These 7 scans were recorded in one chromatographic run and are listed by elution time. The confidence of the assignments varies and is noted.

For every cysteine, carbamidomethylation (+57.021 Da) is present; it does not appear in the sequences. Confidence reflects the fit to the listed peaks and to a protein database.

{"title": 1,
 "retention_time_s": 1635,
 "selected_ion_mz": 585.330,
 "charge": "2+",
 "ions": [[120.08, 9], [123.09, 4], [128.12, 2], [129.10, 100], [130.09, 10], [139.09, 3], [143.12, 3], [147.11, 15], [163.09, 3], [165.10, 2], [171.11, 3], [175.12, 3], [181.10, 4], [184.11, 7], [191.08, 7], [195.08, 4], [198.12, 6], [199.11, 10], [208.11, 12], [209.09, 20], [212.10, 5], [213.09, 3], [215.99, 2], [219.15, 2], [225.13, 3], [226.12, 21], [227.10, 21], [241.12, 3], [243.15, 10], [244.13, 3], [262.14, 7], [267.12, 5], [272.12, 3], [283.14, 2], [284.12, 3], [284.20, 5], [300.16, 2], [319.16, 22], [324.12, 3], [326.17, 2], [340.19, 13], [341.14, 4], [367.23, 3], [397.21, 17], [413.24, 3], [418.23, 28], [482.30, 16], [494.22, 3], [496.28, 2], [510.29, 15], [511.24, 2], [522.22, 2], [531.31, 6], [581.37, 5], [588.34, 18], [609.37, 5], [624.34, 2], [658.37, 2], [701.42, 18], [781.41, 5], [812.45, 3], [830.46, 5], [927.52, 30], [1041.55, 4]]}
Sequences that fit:
  KNPELGIVGDK, confident, 99%
Modified residues: none
Calculated mass: 1168.6452 Da
Bonds covered: 10 of 10
Protein match: Arginine ABC transporter, substrate-binding protein (artI, B4ET20)
Interpreted peaks: y1-18 129.10 | y1-17 130.09 | y1 147.11 | b2-18 225.13 | b2-17 226.12 | b2 243.15 | y2-18 244.13 | y2 262.14 | internal VGD 272.12 | internal LGI 284.20 | internal ELG 300.16 | y3 319.16 | internal PEL 340.19 | internal NPE 341.14 | internal PELG 397.21 | internal ELGI 413.24 | y4 418.23 | internal PELGI 510.29 | y5 531.31 | y6 588.34 | internal PELGIV 609.37 | y7 701.42 | y8-18 812.45 | y8 830.46 | y9 927.52 | y10 1041.55

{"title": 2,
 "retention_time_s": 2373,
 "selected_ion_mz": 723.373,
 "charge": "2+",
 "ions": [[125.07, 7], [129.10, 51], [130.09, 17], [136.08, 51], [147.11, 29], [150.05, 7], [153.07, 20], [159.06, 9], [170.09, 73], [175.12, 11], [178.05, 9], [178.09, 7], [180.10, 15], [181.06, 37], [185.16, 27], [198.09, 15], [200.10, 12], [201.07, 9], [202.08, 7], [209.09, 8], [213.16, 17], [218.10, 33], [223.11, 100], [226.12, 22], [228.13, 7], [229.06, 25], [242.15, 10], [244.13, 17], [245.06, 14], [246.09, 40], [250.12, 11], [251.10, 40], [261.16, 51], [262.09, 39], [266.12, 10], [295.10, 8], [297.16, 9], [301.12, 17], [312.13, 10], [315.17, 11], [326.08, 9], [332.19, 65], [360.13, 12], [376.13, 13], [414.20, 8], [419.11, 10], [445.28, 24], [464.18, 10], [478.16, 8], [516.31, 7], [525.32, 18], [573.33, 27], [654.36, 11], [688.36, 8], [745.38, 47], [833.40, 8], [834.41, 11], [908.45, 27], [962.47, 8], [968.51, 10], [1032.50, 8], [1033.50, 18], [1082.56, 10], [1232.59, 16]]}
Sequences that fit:
  SYLNSNIEHQLK, confident, 99%
Modified residues: none
Calculated mass: 1444.7310 Da
Bonds covered: 6 of 11
Protein match: LysR-family transcriptional regulator (leuO, B4F123)
Interpreted peaks: y1-18 129.10 | y1-17 130.09 | Imm-Y 136.08 | y1 147.11 | a2 223.11 | b2 251.10 | internal LNS-18 297.16 | internal LNS 315.17 | y4 525.32 | y5 654.36 | y8 968.51 | y9 1082.56
Likely also present: NM[+15.9949]NYYGDGAIANK (2+), giving y2 261.16 | b2 262.09 | y3 332.19 | b3 376.13 | y4 445.28 | y5 516.31 | y6 573.33 | y7 688.36 | y8 745.38 | y9 908.45

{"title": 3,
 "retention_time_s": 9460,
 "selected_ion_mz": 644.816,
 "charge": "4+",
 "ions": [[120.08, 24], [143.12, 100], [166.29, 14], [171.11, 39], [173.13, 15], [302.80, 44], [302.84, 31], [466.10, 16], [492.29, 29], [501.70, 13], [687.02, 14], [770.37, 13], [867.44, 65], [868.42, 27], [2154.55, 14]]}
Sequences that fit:
  AVETVDFMTAHWAHLPYDFLGR, possible, 60%
Interpreted peaks: Imm-F 120.08 | a2 143.12 | b2 171.11 | y4 492.29 | y6 770.37 | y7 867.44

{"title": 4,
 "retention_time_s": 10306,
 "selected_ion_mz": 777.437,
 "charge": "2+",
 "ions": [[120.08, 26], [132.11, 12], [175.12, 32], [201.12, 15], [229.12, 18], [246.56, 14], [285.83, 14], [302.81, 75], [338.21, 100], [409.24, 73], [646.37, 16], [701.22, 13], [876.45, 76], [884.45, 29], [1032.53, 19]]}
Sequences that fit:
  [-17.0265]-QILALGVPESFIQR, probable, 90%
Modified residues: cyclisation to pyroglutamate on the N-terminus
Calculated mass: 1552.8613 Da
Bonds covered: 4 of 13
Protein match: DNA 3'-5' helicase (PMI2477, B4EWU4)
Interpreted peaks: Imm-F 120.08 | y1 175.12 | b3 338.21 | b4 409.24 | y7 876.45

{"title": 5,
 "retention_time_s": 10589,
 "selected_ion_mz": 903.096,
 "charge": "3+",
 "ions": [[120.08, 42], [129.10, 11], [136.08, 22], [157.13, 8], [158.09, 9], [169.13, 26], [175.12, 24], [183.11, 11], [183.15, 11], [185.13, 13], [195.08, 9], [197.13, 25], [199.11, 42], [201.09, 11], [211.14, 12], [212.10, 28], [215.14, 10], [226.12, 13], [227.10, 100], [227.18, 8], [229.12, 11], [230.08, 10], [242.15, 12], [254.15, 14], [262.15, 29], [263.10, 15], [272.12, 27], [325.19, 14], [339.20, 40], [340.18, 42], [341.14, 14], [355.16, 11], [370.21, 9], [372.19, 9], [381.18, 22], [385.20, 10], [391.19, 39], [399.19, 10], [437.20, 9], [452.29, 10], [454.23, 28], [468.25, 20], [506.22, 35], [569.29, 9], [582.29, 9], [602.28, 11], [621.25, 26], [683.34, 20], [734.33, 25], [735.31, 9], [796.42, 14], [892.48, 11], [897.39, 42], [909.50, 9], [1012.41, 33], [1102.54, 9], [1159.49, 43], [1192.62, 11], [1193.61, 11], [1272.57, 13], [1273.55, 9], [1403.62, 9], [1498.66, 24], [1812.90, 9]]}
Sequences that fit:
  NPEIQTLLNDAPELFDYLDDESR, confident, 99%
Modified residues: none
Calculated mass: 2706.2661 Da
Bonds covered: 18 of 22
Protein match: Histidine--tRNA ligase (hisS, B4EZT2)
Interpreted peaks: Imm-F 120.08 | Imm-Y 136.08 | y1-17 158.09 | y1 175.12 | b2-17 195.08 | internal TL-18 197.13 | internal PE-28 199.11 | b2 212.10 | internal TL 215.14 | internal PE 227.10 | internal LL 227.18 | internal LD 229.12 | internal ND 230.08 | internal IQ 242.15 | y2 262.15 | internal FD 263.10 | internal PEI 340.18 | b3 341.14 | y3 391.19 | b4-17 437.20 | b4 454.23 | internal PEIQ 468.25 | y4 506.22 | b5 582.29 | internal PELFD 602.28 | y5 621.25 | b6 683.34 | y6 734.33 | b7 796.42 | b8-17 892.48 | y7 897.39 | b8 909.50 | y8 1012.41 | y9 1159.49 | y10 1272.57 | y12 1498.66

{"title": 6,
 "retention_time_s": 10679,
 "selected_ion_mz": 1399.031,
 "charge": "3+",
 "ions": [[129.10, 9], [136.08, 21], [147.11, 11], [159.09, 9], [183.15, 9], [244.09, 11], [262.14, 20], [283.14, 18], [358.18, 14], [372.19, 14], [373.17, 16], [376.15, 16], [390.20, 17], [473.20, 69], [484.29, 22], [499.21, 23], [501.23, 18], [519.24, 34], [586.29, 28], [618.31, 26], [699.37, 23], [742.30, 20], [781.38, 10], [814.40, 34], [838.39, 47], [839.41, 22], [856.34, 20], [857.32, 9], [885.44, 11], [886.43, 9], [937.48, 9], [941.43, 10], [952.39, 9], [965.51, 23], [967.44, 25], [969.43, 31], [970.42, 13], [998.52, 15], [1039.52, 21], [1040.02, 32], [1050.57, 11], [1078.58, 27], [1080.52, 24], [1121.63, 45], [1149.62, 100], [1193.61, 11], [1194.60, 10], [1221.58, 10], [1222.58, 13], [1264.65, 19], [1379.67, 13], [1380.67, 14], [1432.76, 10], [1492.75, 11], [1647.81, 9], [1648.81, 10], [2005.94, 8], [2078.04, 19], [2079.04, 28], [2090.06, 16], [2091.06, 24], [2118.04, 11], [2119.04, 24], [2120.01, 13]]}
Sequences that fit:
  VIDRPPSAELAPGQTDQDNLPPYDILDALLEGYVEQDK, confident, 99%
Modified residues: none
Calculated mass: 4194.0645 Da
Bonds covered: 18 of 37
Protein match: Glutamine-dependent NAD(+) synthetase (nadE, B4EZV9)
Interpreted peaks: y1-18 129.10 | Imm-Y 136.08 | y1 147.11 | internal DQ 244.09 | y2 262.14 | internal PGQ 283.14 | internal PPY 358.18 | y3-18 372.19 | y3-17 373.17 | internal PYD 376.15 | y3 390.20 | internal PPYD 473.20 | b4 484.29 | internal PGQTD 499.21 | y4-18 501.23 | y4 519.24 | internal PPYDI 586.29 | y5 618.31 | internal PPYDIL 699.37 | y6 781.38 | y7 838.39 | b9 965.51 | y8 967.44 | y18^2 1039.52 | y18^2 13C 1040.02 | b10 1078.58 | y9 1080.52 | a11 1121.63 | b11 1149.62 | y10 1193.61 | y11 1264.65 | y12 1379.67 | y12 13C 1380.67 | y13 1492.75 | y18 2078.04 | y18 13C 2079.04 | a20 2090.06 | a20 13C 2091.06 | b20 2118.04 | b20 13C 2119.04

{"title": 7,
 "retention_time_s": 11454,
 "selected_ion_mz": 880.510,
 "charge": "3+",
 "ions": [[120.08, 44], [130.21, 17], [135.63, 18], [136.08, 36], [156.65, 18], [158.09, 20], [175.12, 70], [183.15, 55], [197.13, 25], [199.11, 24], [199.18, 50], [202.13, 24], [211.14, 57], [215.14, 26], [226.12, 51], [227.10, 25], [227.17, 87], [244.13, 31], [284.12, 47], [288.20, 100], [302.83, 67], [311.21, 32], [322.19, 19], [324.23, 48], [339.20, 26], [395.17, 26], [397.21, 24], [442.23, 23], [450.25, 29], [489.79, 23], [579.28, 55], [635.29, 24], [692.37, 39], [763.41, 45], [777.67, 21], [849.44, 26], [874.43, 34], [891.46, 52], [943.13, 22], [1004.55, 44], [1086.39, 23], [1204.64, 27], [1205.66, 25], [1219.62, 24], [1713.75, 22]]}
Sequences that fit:
  LLITQPLIFPEGLSLLQALEQFR, probable, 90%
Modified residues: none
Calculated mass: 2638.5098 Da
Bonds covered: 9 of 22
Protein match: Probable transporter (PMI0653, B4ESZ2)
Interpreted peaks: Imm-F 120.08 | y1-17 158.09 | y1 175.12 | a2 199.18 | b2 227.17 | internal PEG 284.12 | y2 322.19 | internal PLI 324.23 | internal QPL 339.20 | internal PEGL 397.21 | internal QALE 442.23 | y3 450.25 | y4 579.28 | y5 692.37 | y6 763.41 | y7-17 874.43 | y7 891.46 | y8 1004.55

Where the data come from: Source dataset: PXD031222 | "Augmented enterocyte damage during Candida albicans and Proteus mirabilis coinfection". Organisms in this study: Candida albicans and Proteus mirabilis HI4320. Sample details: strain: HI4320; medium: KBM cell culture medium; treatment: none (unconditioned medium); time: 5 h. Digestion: trypsin. For these measurements the instrument was Q Exactive HF.